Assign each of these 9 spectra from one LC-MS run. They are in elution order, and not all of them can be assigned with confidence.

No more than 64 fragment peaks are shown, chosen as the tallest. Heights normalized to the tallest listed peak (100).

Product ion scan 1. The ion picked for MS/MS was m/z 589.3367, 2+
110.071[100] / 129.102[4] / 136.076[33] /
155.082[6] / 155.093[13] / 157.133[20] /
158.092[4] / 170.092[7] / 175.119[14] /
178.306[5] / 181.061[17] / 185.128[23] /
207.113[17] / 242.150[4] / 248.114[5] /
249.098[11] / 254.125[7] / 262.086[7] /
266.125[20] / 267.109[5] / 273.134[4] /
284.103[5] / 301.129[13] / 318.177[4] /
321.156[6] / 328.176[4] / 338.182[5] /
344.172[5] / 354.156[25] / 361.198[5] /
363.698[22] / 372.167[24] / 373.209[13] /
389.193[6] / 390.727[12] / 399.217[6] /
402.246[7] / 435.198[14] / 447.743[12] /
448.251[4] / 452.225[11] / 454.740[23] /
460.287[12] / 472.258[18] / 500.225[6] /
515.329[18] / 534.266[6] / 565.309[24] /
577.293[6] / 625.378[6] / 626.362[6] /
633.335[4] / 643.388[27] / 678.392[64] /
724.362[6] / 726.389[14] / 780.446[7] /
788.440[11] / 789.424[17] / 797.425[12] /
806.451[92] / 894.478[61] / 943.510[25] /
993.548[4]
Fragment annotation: {"imm H": 110.07, "a2": 157.13, "y1-NH3": 158.09, "y1": 175.12, "b2": 185.13, "y6^2": 363.70, "y7^2": 399.22, "internal-PAHE": 435.20, "y8^2": 447.74, "y4": 460.29, "internal-PAHEV": 534.27, "internal-PAHEVV": 633.34, "y6": 726.39, "y7": 797.43, "y8": 894.48, "y9": 993.55}
Best candidate: ALVPAHEVVSR - 99%
Modified residues: none
Source protein: Transferrin-like domain-containing protein (O3P69_000894, A0AAW0UVA1)
Protein positions: 654-664
Measured neutral mass: 1176.659 Da

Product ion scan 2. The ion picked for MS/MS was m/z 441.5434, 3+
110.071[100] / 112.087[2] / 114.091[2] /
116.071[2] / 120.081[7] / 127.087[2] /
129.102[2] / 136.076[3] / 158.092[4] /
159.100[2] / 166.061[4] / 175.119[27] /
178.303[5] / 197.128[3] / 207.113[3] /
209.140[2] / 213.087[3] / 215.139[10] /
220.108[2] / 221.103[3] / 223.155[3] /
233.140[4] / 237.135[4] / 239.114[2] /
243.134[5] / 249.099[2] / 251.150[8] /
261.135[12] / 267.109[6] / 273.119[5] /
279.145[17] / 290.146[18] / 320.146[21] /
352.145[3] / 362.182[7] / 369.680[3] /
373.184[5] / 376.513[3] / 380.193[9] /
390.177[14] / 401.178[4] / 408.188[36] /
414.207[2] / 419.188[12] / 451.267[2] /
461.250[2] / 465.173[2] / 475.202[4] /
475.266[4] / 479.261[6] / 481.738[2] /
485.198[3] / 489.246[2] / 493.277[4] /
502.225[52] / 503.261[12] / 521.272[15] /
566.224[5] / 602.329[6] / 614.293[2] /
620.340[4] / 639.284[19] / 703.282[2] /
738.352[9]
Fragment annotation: {"imm H": 110.07, "imm R-NH3": 112.09, "a1": 114.09, "y1-NH3": 158.09, "y1": 175.12, "internal-VH-CO": 209.14, "internal-EI-CO": 215.14, "internal-VH": 237.14, "internal-HE-CO": 239.11, "internal-EI": 243.13, "internal-HE-H2O": 249.10, "a2": 251.15, "internal-HE": 267.11, "y2-NH3": 273.12, "b2": 279.15, "y2": 290.15, "y5-CH4SO^2": 320.15, "y5^2": 352.15, "a3": 380.19, "b3-H2O": 390.18, "y3-H2O": 401.18, "b3": 408.19, "y3": 419.19, "internal-HEIV": 479.26, "a4": 493.28, "y4-CH4SO": 502.23, "b4-H2O": 503.26, "b4": 521.27, "y4": 566.22, "b5-H2O": 602.33, "b5": 620.34, "y5-CH4SO": 639.28, "y5": 703.28, "y6-CH4SO": 738.35}
Best candidate: [Formyl]-IHEIVHM[Oxidation]EDR - 85%
Modified residues: formylation on the N-terminus and oxidation on M7
Measured neutral mass: 1321.608 Da

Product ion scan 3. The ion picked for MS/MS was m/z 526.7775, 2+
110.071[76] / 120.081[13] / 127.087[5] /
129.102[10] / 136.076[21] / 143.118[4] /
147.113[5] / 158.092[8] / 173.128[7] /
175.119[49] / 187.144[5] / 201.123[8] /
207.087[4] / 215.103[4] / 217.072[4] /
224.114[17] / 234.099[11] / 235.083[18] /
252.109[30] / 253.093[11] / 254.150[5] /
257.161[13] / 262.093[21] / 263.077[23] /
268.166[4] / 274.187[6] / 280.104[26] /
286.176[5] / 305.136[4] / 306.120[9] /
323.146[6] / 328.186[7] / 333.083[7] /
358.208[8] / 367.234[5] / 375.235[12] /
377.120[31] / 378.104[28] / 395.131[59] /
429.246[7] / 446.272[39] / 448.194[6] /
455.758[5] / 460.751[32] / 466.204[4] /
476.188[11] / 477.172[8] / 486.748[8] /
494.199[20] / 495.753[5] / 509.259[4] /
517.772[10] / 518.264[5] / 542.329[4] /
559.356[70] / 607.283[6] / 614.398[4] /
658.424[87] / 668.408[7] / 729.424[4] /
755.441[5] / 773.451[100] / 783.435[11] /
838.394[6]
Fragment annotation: {"imm H": 110.07, "y1-NH3": 158.09, "internal-TV-CO": 173.13, "y1": 175.12, "internal-TV": 201.12, "internal-DV": 215.10, "a2": 252.11, "internal-HD": 253.09, "y2-NH3": 257.16, "b2-H2O": 262.09, "b2-NH3": 263.08, "internal-LAT-H2O": 268.17, "y2": 274.19, "b2": 280.10, "internal-LAT": 286.18, "internal-DVL": 328.19, "y3-NH3": 358.21, "y3": 375.24, "b3-H2O": 377.12, "b3-NH3": 378.10, "b3": 395.13, "y4-NH3": 429.25, "y4": 446.27, "y8^2": 455.76, "a4": 466.20, "b4-H2O": 476.19, "b4-NH3": 477.17, "b4": 494.20, "prec-H2O^2": 517.77, "prec-NH3^2": 518.26, "y5-NH3": 542.33, "y5": 559.36, "b5": 607.28, "y6": 658.42, "y7-H2O": 755.44, "y7": 773.45}
Best candidate: [Formyl]-NHDVLATVR - 90%
Modified residues: formylation on the N-terminus
Source protein: Tyrosinase copper-binding domain-containing protein (O3P69_015327, A0AAW0T6A2)
Protein positions: 494-502
Measured neutral mass: 1051.540 Da

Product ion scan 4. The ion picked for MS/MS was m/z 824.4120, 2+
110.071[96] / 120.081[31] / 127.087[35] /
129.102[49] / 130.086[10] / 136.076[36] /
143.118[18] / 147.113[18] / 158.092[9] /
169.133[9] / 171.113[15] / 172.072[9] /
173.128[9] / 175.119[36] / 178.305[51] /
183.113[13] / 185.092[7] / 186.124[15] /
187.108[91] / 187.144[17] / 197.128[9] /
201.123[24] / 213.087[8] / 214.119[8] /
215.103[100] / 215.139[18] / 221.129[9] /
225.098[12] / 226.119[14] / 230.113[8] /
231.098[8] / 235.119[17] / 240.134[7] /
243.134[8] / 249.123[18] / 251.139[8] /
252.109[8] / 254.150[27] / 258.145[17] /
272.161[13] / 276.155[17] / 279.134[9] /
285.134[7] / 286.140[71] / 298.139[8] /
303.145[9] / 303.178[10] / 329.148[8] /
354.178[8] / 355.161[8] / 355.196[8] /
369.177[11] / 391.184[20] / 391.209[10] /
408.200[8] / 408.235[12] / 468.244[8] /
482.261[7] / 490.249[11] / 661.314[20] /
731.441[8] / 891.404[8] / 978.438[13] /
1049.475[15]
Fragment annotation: {"y1-H2O": 129.10, "y1-NH3": 130.09, "y1": 147.11, "a2": 187.11, "b2": 215.10, "internal-AVT-H2O": 254.15, "a3": 258.15, "internal-AVT": 272.16, "y2": 276.16, "b3": 286.14, "internal-NVD": 329.15, "y3": 391.18, "b5-H2O": 468.24, "y4": 490.25, "y6": 661.31, "y8": 891.40, "y9": 978.44, "y10": 1049.48}
Best candidate: DVAVTLASTEGNVDEK - 90%
Modified residues: none
Measured neutral mass: 1646.809 Da

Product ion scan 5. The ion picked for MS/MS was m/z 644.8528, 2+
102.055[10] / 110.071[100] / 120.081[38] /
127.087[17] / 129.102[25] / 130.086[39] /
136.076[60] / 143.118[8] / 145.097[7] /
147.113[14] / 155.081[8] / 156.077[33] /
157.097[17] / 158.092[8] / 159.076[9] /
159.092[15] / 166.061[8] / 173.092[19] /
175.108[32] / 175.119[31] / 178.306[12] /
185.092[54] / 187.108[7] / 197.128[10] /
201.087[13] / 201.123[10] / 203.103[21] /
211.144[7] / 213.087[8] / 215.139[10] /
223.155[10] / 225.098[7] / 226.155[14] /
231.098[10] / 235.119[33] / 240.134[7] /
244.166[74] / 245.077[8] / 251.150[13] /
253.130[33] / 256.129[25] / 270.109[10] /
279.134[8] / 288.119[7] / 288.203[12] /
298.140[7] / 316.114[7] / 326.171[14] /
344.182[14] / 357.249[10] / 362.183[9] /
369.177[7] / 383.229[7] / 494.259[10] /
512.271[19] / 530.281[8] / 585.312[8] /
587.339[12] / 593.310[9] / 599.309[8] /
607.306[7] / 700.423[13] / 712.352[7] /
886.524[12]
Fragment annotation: {"imm E": 102.06, "y1-H2O": 129.10, "y1-NH3": 130.09, "y1": 147.11, "a2": 175.11, "b2-H2O": 185.09, "b2": 203.10, "y2-H2O": 226.16, "y2": 244.17, "b3-H2O": 256.13, "internal-AES-H2O": 270.11, "internal-AES": 288.12, "internal-ITE-H2O": 326.17, "internal-ITE": 344.18, "y3": 357.25, "y5": 587.34, "y6": 700.42, "y8": 886.52}
Best candidate: TTAESVITEIPK - 99%
Modified residues: none
Measured neutral mass: 1287.691 Da

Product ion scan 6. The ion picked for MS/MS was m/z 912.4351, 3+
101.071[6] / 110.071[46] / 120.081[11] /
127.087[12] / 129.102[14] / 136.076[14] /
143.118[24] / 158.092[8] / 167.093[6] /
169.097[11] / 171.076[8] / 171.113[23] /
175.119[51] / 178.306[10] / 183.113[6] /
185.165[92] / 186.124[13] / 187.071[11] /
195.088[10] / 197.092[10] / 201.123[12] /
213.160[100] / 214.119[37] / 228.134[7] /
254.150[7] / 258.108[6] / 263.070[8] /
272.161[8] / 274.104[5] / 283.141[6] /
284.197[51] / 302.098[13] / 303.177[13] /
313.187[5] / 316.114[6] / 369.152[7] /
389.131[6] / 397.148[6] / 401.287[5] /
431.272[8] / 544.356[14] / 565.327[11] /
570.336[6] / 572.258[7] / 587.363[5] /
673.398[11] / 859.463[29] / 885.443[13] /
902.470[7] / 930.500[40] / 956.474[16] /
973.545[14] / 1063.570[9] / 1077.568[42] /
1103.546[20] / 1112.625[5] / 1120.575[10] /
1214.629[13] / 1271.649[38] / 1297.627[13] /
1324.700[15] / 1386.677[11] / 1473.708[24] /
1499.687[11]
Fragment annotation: nothing assigned
Best candidate: not identified
Measured neutral mass: 2734.283 Da

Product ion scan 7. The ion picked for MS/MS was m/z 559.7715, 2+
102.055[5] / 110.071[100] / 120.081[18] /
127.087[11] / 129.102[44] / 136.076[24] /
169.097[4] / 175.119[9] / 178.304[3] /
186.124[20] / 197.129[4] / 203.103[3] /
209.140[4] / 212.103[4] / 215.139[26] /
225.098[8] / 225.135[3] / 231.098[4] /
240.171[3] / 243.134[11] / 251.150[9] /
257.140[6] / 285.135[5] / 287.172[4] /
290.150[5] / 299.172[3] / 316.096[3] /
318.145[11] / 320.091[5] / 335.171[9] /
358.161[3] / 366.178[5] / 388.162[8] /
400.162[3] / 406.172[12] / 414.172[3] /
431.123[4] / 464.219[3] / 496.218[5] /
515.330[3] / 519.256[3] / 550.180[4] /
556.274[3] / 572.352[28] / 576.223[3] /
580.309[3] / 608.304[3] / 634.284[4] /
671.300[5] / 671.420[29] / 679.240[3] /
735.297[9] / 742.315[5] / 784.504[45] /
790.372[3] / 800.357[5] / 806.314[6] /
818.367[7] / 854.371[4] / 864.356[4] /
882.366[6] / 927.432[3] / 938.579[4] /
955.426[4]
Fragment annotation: {"imm E": 102.06, "imm H": 110.07, "imm Y": 136.08, "a2": 215.14, "b2": 243.13, "internal-ELD": 358.16, "internal-DLH": 366.18, "y3-H2O": 388.16, "y3": 406.17, "y4": 519.26, "y5": 634.28}
Best candidate: LEELDLHSY - 55%
Measured neutral mass: 1117.528 Da

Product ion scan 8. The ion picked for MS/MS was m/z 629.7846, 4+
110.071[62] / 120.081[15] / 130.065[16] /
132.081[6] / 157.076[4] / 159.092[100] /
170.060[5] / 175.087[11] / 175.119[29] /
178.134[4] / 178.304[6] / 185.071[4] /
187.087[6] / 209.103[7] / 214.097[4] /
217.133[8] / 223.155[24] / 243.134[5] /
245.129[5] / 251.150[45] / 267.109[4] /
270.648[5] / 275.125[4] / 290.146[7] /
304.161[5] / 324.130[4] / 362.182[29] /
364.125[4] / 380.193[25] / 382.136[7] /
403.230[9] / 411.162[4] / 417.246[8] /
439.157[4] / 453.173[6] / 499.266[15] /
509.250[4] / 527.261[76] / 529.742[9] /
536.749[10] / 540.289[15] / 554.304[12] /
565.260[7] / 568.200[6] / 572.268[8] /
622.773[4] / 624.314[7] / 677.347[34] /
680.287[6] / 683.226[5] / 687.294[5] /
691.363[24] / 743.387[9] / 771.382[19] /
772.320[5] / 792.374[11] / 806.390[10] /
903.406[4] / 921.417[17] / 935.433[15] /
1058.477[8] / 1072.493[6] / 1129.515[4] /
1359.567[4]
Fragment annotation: {"imm H": 110.07, "imm F": 120.08, "imm W": 159.09, "y1": 175.12, "internal-AH": 209.10, "internal-FP-CO": 217.13, "a2": 223.16, "internal-LE": 243.13, "internal-FP": 245.13, "b2": 251.15, "internal-HE": 267.11, "internal-HH": 275.13, "y2": 304.16, "internal-DAH": 324.13, "b3-H2O": 362.18, "internal-HED-H2O": 364.13, "b3": 380.19, "internal-HED": 382.14, "y3": 417.25, "internal-DDAH": 439.16, "internal-DAHE": 453.17, "a4": 499.27, "b4-H2O": 509.25, "b4": 527.26, "y8^2": 536.75, "y4": 554.30, "b8^2": 572.27, "b5": 624.31, "b10^2": 687.29, "y5": 691.36, "a6": 743.39, "b6": 771.38, "y6": 806.39, "y7": 935.43, "y8": 1072.49}
Best candidate: HLEFPFWWDDAHEDHHIER - 99%
Modified residues: none
Measured neutral mass: 2515.109 Da

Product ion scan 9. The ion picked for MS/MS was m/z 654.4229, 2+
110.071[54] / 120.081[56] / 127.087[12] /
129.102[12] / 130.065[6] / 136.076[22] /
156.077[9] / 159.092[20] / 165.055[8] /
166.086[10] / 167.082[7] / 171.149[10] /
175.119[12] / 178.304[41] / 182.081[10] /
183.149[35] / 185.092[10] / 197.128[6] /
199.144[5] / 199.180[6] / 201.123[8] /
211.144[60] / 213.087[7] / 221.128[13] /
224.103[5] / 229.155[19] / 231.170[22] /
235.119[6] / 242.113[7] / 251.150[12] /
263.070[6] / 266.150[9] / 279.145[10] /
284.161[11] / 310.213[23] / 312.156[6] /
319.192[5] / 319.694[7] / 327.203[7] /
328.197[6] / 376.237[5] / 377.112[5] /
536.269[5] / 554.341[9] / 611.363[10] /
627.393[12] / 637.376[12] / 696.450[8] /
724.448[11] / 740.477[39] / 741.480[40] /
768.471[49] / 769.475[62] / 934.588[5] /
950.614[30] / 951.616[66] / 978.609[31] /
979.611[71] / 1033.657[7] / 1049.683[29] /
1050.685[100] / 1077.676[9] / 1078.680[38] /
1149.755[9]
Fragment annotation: {"y2": 231.17, "b6-H2O^2": 319.19, "b6^2": 328.20, "b5": 554.34, "b6-H2O": 637.38, "a7": 740.48, "b7": 768.47, "a9": 950.61, "b9": 978.61, "a10": 1049.68, "b10": 1077.68}
Best candidate: RGIINTIPLVVL - 70%
Measured neutral mass: 1306.831 Da

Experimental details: The sample originates from Scylla paramamosain. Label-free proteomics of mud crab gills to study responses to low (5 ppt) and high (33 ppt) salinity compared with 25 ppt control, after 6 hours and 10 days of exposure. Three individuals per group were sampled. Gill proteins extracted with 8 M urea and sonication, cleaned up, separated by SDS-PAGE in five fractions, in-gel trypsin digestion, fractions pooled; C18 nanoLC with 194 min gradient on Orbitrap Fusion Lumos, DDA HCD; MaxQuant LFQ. Peptides were produced with trypsin as the protease. Recorded with HCD fragmentation (instrument: Orbitrap Fusion Lumos).